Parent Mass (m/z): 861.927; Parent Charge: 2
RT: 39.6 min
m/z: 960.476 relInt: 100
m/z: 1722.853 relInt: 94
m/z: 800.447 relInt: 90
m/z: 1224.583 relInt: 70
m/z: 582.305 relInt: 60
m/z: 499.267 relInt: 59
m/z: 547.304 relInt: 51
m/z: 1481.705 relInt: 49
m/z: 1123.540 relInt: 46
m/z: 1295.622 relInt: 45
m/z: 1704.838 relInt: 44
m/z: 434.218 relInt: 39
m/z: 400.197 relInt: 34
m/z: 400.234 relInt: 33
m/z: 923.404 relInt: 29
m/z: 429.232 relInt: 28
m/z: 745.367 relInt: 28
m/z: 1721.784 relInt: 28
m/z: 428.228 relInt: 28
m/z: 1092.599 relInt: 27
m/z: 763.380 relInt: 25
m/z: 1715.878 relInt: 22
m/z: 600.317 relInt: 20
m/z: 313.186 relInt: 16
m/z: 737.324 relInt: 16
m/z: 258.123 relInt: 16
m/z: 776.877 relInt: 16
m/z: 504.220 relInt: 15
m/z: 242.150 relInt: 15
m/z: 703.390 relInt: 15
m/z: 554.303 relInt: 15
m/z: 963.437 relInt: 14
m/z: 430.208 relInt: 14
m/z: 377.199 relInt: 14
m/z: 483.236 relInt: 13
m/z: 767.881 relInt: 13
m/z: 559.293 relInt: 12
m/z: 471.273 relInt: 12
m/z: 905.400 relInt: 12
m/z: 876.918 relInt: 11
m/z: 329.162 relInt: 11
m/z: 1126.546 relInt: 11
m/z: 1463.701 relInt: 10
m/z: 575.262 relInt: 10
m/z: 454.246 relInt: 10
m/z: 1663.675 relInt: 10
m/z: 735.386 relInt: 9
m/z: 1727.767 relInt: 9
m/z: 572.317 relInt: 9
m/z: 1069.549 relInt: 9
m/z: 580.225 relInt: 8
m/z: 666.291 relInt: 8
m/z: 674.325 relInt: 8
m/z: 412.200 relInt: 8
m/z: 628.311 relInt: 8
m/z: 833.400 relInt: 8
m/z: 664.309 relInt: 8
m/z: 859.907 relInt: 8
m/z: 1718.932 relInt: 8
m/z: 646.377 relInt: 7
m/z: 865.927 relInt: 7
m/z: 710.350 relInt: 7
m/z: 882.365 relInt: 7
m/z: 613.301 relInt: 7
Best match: VAAWATYC(cam)PGVIGMAR (firm)
Modifications: carbamidomethylation on C8; Intensity explained: 72%; Bond coverage: 12 of 15; Species: Caulobacter vibrioides; Neutral mass: 1721.839 Da; Order not fixed by the main ion series: V1-A2, M14-R16
Annotation:
mz,ion
960.476,y9
1722.853,precursor
800.447,y8
1224.583,y11
582.305,b6-H2O
499.267,b5
547.304,y5
1481.705,y13
1123.540,y10
1295.622,y12
434.218,y4
400.197,internal-AAWA
400.234,a4
923.404,b8
745.367,b7-H2O
428.228,b4
763.380,b7
600.317,b6
258.123,internal-AW
776.877,y14++
242.150,b3
703.390,y7
430.208,internal-AWAT
377.199,y3
767.881,y14-H2O++
471.273,a5
905.400,b8-H2O
329.162,internal-AAW
1463.701,y13-H2O
735.386,a7
572.317,a6
646.377,y6

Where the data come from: Sample species: Caulobacter vibrioides NA1000. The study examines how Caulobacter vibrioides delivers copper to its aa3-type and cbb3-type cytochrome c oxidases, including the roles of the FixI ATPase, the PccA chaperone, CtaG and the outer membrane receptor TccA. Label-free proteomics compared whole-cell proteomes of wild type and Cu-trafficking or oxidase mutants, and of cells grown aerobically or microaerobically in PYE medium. Sample details: strain: NA1000; material: whole cells. The protease here was trypsin. The instrument was timsTOF Pro.